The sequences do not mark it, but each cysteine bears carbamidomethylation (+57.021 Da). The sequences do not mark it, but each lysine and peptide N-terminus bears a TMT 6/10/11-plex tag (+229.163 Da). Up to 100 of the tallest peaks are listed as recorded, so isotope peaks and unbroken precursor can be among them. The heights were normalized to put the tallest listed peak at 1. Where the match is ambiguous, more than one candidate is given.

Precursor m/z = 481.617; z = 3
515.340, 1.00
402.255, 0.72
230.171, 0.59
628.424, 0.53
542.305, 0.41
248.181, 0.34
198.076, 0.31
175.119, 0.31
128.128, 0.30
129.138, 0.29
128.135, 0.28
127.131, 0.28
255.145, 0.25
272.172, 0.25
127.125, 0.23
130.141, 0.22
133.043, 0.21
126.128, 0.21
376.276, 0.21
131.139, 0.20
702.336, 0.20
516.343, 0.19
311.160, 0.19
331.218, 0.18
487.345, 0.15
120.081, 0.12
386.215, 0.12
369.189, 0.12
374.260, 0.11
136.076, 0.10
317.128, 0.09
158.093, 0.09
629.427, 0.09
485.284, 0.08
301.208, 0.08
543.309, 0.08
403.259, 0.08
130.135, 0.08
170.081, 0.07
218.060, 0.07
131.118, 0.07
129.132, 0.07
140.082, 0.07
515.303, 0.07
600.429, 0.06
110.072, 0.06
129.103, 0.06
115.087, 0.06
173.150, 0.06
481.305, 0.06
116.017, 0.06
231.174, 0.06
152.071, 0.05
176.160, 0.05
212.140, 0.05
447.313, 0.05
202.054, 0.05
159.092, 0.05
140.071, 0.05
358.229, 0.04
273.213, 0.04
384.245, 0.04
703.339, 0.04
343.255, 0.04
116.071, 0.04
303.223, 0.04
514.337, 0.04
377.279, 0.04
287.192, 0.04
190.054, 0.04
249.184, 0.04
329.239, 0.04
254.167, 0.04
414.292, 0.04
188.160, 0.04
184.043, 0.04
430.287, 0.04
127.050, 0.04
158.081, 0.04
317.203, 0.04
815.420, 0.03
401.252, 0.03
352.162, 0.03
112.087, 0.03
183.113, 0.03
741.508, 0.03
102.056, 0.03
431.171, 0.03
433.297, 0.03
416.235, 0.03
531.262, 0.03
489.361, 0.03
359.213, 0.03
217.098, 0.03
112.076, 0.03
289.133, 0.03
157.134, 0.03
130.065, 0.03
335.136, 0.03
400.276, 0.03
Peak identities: 175.12 -> y1+; 272.17 -> y2+; 386.22 -> y3+; 485.28 -> y4+; 542.31 -> y5+; 702.34 -> y6+; 815.42 -> y7+; 331.22 -> b1+; 402.26 -> b2+; 515.34 -> b3+; 628.42 -> b4+; 741.51 -> b5+; 158.09 -> y1-NH3+; 255.15 -> y2-NH3+; 369.19 -> y3-NH3+; 384.25 -> b2-H2O+; 303.22 -> a1+; 374.26 -> a2+; 487.35 -> a3+; 600.43 -> a4+; 218.06 -> CG internal; 317.13 -> CGV internal; 431.17 -> CGVN internal; 112.09 -> imm R-NH3; 133.04 -> imm C(cam); 230.17 -> tag ion; 126.13 -> tag reporter; 127.13 -> tag reporter; 127.13 -> tag reporter; 128.13 -> tag reporter; 128.14 -> tag reporter; 129.13 -> tag reporter; 129.14 -> tag reporter; 130.14 -> tag reporter; 130.14 -> tag reporter; 131.14 -> tag reporter; 231.17 -> tag ion isotope; 403.26 -> b2+ isotope; 516.34 -> b3+ isotope; 543.31 -> y5+ isotope; 629.43 -> b4+ isotope; 703.34 -> y6+ isotope
Proposed peptide: TALLLCGVNPR
Posterior probability: 99%
Mods: only the fixed ones | Formula: C60[13C]4H112N17[15N]O17S | Calculated monoisotopic mass: 1441.8278 Da | Intensity explained: 71% | From protein: magnesium chelatase (EMIHUDRAFT_420555, R1BIU3) | Organism: Emiliania huxleyi | Neutral mass: 1441.829 Da | Residues the ladder does not order: none

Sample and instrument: In terms of species, the sample is from Emiliania huxleyi. For digestion, trypsin was used. Spectra were acquired by HCD fragmentation; the instrument was Q Exactive HF.